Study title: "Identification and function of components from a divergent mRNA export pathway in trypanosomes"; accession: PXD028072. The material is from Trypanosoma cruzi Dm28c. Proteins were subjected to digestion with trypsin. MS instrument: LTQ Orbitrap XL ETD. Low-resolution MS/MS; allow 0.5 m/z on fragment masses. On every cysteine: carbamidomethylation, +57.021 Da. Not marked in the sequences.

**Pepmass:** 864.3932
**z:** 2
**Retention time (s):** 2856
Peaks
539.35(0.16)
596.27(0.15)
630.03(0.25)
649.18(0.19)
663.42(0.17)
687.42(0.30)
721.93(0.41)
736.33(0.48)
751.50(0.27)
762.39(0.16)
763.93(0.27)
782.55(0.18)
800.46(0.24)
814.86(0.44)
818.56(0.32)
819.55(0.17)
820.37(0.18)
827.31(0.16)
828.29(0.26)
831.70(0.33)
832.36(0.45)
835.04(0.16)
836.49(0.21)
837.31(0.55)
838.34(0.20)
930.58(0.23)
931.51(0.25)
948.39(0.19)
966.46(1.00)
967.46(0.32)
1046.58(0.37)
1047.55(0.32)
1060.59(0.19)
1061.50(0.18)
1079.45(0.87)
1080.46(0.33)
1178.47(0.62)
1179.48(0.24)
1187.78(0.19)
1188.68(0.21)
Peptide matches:
- VDDGYVIETGMANDTK - probable, 90%
Modified residues: none | Formula: C72H114N18O29S | Calculated monoisotopic mass: 1726.7720 Da | Precursor mass error: -0.1 ppm | Explained intensity: 46% | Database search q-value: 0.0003 | Source protein: DNA-directed RNA polymerase subunit (TCDM_10424, V5B7G2) | Stretches of unproven order: D2-Y5, G10-K16
Fragment ions:
966.46: y9
1079.45: y10
1178.47: y11
837.31: y8
736.33: y7
814.86: y15(2+)
1080.46: y10 M+1
967.46: y9 M+1
1179.48: y11 M+1
838.34: y8 M+1
649.18: b6
948.39: y9-H2O
762.39: b7